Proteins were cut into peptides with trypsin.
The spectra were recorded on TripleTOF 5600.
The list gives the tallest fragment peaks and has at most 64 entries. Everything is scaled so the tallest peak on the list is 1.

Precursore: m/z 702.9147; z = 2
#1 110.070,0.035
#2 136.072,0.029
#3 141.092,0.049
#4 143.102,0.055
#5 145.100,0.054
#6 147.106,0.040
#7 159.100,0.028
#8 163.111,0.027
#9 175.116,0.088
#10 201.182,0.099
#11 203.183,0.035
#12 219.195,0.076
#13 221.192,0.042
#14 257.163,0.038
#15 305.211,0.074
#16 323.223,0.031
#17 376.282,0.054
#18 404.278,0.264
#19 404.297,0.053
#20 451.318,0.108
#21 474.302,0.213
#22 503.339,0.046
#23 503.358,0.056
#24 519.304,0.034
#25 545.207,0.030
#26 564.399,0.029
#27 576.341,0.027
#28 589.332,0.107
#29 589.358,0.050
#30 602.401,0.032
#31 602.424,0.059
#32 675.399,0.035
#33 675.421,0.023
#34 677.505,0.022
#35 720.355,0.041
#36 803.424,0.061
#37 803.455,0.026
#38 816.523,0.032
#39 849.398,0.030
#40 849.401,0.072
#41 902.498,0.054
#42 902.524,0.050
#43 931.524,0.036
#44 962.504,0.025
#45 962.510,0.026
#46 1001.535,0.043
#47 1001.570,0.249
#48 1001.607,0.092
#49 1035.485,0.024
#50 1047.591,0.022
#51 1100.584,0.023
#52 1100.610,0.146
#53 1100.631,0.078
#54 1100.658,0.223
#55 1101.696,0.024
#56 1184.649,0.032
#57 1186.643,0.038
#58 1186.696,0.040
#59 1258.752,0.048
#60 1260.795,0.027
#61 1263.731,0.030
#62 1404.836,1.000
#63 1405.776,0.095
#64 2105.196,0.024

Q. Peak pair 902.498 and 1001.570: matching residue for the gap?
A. The peaks are 99.072 apart, matching valine (V) with residue mass 99.068.

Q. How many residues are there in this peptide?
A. 10 amino acid residues.

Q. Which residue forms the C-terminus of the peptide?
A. It is arginine (R).

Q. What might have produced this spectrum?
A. [iTRAQ8plex]-VVVVDDSIVR
Probability correct: 99%

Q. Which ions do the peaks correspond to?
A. 1404.836 = p+ | 404.278 = b1+ | 1001.570 = y9+ | 474.302 = y4+ | 589.332 = y5+ | 175.116 = y1+ | 305.211 = intact tag | 803.424 = y7+ | 602.424 = b3+ | 503.358 = b2+ | 902.498 = y8+ | 376.282 = a1+ | 257.163 = y2-NH3+ | 931.524 = b6+ | 816.523 = b5+

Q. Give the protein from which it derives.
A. amidophosphoribosyltransferase (Ahy_A03g016364, A0A445E319), residues 427 to 436 (not unique: other genes encoding it, 1).

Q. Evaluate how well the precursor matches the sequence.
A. The m/z calculates to 702.9218, so the error is -10.1 ppm.